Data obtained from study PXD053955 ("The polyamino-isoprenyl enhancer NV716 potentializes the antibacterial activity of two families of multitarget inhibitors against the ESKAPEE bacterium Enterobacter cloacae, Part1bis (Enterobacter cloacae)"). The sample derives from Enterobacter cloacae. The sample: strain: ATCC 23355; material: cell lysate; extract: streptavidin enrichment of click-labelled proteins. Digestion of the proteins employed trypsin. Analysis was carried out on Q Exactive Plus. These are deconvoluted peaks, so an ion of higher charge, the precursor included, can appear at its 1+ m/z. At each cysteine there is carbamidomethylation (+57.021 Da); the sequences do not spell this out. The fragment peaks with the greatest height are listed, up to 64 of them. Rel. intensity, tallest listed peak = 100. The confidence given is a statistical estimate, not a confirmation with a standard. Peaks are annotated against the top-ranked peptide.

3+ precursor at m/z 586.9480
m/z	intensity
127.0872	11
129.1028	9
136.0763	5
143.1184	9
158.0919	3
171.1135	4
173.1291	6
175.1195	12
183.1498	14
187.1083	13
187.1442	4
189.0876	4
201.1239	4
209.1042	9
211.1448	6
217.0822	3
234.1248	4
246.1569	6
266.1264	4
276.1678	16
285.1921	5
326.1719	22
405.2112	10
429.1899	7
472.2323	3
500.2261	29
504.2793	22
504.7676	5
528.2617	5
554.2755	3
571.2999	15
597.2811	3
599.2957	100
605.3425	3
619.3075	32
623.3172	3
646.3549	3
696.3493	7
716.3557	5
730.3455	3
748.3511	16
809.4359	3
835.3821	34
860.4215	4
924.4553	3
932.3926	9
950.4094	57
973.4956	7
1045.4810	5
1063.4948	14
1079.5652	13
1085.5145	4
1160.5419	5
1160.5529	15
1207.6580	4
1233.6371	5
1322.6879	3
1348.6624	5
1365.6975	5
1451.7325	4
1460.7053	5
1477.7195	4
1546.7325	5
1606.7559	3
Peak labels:
175.1195  y1
276.1678  y2
405.2112  y3
504.2793  y4
619.3075  y5
748.3511  y6
835.3821  y7
950.4094  y8
1063.4948  y9
1160.5419  y10
209.1042  b2
266.1264  b3
429.1899  b4
500.2261  b5
599.2957  b6
696.3493  b7
809.4359  b8
924.4553  b9
158.0919  y1-NH3
730.3455  y6-H2O
932.3926  y8-H2O
1045.4810  y9-H2O
472.2323  a5
571.2999  a6
143.1184  internal AV-CO
171.1135  internal AV
183.1498  internal PL-CO
189.0876  internal SE-CO
211.1448  internal PL
217.0822  internal SE
326.1719  internal PLD
136.0763  Imm-Y
Best hit: AHGYAVPLDSEDVETR (very high)
PTMs: none | Elemental formula: C75H115N21O28 | Monoisotopic mass: 1757.8220 Da | Mass error: +0.1 ppm | Intensity explained: 73% | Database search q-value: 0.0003 | Order not shown by the fragments: A1-H2